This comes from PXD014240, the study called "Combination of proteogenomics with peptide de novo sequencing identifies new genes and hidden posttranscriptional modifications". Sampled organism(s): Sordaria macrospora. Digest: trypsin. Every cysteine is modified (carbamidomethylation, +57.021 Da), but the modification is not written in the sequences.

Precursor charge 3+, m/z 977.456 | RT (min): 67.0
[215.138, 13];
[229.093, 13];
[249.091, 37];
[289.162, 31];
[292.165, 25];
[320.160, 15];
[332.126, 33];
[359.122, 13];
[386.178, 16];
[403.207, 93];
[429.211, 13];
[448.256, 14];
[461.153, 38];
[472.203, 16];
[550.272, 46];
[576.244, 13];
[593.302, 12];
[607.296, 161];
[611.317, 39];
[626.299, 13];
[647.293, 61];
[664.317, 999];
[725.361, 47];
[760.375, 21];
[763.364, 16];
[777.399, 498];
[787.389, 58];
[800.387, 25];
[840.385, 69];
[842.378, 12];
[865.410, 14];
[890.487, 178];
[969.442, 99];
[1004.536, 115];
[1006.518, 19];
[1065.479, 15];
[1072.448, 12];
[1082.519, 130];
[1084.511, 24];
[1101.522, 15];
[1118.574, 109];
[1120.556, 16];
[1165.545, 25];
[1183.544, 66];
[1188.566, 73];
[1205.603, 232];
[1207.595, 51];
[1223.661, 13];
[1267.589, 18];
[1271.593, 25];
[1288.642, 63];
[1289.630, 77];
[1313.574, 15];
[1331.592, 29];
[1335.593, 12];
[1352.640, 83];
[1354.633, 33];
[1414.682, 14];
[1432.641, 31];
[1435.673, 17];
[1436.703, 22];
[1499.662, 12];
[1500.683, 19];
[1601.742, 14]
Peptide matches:
* VGYKYNDELTM[+15.9949]TFM[+15.9949]SNNLIGGFNNR: confident, 99%
Chemical formula: C127H192N34O42S2; Calculated monoisotopic mass: 2929.3375 Da; Intensity explained: 82%; Bonds covered: 18 of 24; Protein match: Uncharacterized protein (SMACR_02671, A0A8S9A356); Location: 290-314; Protein's organism: Sordaria macrospora
Marked peaks: 215.138: int. LT, 229.093: int. NN, 249.091: int. TM[+15.9949], 289.162: y(2), 292.165: a(3), 320.160: b(3), 359.122: int. NDE, 386.178: y(3)-NH3, 403.207: y(3), 429.211: int. SNNL, 448.256: b(4), 472.203: int. NDEL, 550.272: y(4), 593.302: b(5)-H2O, 607.296: y(5), 611.317: b(5), 647.293: y(6)-NH3, 664.317: y(6), 725.361: b(6), 760.375: y(7)-NH3, 777.399: y(7), 840.385: b(7), 890.487: y(8), 969.442: b(8), 1004.536: y(9), 1065.479: b(9)-NH3, 1082.519: b(9), 1118.574: y(10), 1165.545: b(10)-H2O, 1188.566: y(11)-NH3, 1205.603: y(11), 1288.642: y(12)-CH4SO, 1313.574: b(11)-NH3, 1352.640: y(12)